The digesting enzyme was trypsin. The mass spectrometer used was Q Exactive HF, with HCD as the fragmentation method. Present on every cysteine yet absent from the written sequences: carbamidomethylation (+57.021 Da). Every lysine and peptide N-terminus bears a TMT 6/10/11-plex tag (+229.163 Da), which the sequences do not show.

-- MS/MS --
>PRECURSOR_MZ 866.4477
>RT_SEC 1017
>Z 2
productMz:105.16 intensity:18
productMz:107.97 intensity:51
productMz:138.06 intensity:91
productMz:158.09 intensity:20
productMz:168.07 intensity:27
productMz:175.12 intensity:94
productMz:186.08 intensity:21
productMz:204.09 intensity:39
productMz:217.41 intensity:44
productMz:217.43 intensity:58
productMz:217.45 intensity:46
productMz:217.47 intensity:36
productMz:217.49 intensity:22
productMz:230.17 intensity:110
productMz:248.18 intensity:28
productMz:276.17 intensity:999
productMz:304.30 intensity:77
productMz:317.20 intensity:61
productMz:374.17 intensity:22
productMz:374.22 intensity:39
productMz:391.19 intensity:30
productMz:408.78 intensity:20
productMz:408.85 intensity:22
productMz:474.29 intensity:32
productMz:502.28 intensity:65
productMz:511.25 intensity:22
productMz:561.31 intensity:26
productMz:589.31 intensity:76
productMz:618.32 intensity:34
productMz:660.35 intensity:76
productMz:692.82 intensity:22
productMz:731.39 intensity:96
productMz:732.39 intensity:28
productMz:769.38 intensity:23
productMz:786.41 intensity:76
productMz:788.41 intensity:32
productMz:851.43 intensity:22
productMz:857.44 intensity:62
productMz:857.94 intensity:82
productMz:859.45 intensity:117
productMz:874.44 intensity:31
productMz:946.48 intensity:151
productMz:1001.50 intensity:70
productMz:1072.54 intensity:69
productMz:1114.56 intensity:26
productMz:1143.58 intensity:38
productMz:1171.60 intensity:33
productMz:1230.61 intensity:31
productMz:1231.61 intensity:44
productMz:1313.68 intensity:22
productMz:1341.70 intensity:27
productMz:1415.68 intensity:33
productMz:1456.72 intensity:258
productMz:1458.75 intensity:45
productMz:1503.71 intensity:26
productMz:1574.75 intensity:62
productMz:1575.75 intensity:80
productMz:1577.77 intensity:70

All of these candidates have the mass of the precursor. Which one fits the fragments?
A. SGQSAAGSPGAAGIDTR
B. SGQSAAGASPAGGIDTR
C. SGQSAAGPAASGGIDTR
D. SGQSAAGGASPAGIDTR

B; SGQSAAGASPAGGIDTR. Count the b and y ions that match: 19 for A, 23 for B, 20 for C and 18 for D.

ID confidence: 0.99
Fragment assignments: 175.12 -> y(1); 276.17 -> y(2); 391.19 -> y(3); 618.32 -> y(6); 786.41 -> y(8); 1001.50 -> y(11); 1072.54 -> y(12); 1143.58 -> y(13); 1230.61 -> y(14); 1415.68 -> y(16); 317.20 -> b(1); 374.22 -> b(2); 502.28 -> b(3); 589.31 -> b(4); 660.35 -> b(5); 731.39 -> b(6); 788.41 -> b(7); 859.45 -> b(8); 946.48 -> b(9); 1114.56 -> b(11); 1171.60 -> b(12); 1341.70 -> b(14); 1456.72 -> b(15); 158.09 -> y(1)-NH3; 374.17 -> y(3)-NH3; 769.38 -> y(8)-NH3; 474.29 -> a(3); 857.44 -> p-H2O²⁺; 857.94 -> p-NH3²⁺; 511.25 -> int. PAGGID; 230.17 -> intact tag; 1231.61 -> y(14)+i